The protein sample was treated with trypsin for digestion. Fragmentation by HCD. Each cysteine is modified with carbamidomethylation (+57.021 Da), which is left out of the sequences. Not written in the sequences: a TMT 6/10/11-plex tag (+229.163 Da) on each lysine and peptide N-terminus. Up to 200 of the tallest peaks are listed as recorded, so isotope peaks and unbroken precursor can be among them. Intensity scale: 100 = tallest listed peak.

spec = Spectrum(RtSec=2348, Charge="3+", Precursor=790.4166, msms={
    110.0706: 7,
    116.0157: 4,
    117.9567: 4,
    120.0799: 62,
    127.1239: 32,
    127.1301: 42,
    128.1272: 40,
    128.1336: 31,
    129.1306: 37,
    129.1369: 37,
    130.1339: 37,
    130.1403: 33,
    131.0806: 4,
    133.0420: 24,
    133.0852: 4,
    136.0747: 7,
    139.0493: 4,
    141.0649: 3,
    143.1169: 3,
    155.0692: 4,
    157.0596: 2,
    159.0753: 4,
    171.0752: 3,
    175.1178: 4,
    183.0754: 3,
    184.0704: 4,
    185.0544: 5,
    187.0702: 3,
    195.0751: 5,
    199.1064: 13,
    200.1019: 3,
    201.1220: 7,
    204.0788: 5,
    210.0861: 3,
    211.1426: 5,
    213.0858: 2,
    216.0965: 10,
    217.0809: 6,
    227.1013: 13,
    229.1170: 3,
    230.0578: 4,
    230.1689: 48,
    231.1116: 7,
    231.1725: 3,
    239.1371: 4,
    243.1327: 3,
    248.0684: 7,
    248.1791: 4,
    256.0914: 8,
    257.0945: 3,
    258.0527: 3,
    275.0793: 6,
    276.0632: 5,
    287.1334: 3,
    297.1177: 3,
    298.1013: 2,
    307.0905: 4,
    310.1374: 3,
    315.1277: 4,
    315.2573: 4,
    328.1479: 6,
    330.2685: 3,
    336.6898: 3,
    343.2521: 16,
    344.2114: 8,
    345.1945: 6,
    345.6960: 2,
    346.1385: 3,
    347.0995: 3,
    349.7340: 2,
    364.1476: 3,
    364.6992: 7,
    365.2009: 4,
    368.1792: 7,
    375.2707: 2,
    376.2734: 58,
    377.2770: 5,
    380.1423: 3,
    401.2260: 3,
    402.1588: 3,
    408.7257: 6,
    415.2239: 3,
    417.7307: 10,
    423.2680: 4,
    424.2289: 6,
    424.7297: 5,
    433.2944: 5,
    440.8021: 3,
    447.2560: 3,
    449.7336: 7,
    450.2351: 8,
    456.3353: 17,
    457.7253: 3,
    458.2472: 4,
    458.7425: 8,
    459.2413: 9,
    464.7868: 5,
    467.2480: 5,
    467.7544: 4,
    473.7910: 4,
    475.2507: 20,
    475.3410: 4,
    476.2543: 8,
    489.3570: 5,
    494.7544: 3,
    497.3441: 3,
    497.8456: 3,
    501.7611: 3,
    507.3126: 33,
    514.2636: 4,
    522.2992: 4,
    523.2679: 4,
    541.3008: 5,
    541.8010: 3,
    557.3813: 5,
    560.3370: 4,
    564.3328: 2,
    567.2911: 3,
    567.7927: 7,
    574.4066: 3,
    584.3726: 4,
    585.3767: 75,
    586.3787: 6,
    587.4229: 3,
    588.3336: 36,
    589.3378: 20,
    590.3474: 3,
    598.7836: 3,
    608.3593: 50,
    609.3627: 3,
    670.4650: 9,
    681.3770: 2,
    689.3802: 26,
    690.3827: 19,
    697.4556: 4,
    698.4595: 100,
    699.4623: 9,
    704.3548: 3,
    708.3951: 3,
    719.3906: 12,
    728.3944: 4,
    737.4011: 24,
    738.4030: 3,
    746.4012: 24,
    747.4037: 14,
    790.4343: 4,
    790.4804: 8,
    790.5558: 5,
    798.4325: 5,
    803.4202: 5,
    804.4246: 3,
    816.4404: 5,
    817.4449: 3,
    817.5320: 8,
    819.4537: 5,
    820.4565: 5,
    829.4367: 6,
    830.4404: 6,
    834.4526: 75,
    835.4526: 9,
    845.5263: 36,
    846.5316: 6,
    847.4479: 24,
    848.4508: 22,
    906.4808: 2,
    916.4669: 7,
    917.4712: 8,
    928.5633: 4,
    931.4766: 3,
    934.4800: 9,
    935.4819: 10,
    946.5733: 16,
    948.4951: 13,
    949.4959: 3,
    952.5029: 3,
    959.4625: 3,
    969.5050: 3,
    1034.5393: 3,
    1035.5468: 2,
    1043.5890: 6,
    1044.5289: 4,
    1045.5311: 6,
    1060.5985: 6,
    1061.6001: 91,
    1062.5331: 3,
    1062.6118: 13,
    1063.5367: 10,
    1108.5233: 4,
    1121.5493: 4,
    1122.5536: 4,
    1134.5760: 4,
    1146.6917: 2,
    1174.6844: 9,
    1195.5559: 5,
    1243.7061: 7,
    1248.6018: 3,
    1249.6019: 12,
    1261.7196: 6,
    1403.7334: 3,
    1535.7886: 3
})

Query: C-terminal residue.
Lysine, written K.

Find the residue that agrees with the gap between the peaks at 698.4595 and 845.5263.
They sit 147.0668 apart, and that matches phenylalanine (F) (residue mass 147.0684).

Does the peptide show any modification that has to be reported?
No modification to report.

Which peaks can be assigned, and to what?
y1 376.27, y2 507.31, y3 608.36, y4 737.40, y5 834.45, y5²⁺ 417.73, y6 948.50, y7 1108.52, y8 1195.56, b1 343.25, b2 456.34, b3 585.38, b4 698.46, b5 845.53, b6 946.57, b7 1061.60, b8 1174.68, b9 1261.72, b11 1535.79, y3-H2O 590.35, y4-H2O 719.39, y5-H2O 816.44, y5-H2O²⁺ 408.73, y6-NH3 931.48, b6-H2O 928.56, b7-H2O 1043.59, b9-H2O 1243.71, b10-H2O 1403.73, a1 315.26, a3 557.38, a4 670.47, a5 817.53, a8 1146.69, internal PE-CO 199.11, internal LS 201.12, internal TD 217.08, internal PE 227.10, internal DL 229.12, internal SC-H2O 230.06, internal LE 243.13, internal SC 248.07, internal CN 275.08, internal PET-H2O 310.14, internal PET 328.15, internal FTD-H2O 346.14, internal FTD 364.15, F immonium 120.08, C(cam) immonium 133.04, intact tag 230.17, reporter 127.12, reporter 127.13, reporter 128.13, reporter 128.13, reporter 129.13, reporter 129.14, reporter 130.13, reporter 130.14, intact tag+i 231.17, y1+i 377.28, b3+i 586.38, y3+i 609.36, b4+i 699.46, y4+i 738.40, y5-H2O+i 817.44, y5+i 835.45, b5+i 846.53, y6+i 949.50, b7+i 1062.61

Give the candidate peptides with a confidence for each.
LLELFTDLSCNPETMK
ID confidence: very strong

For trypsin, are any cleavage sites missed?
None were missed.

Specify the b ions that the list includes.
b1, b2, b3, b4, b5, b6, b7, b8, b9 and b11.

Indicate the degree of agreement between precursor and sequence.
Error -6.1 ppm vs. calculated m/z 790.4214.

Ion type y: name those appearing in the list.
y1, y2, y3, y4, y5, y6, y7 and y8.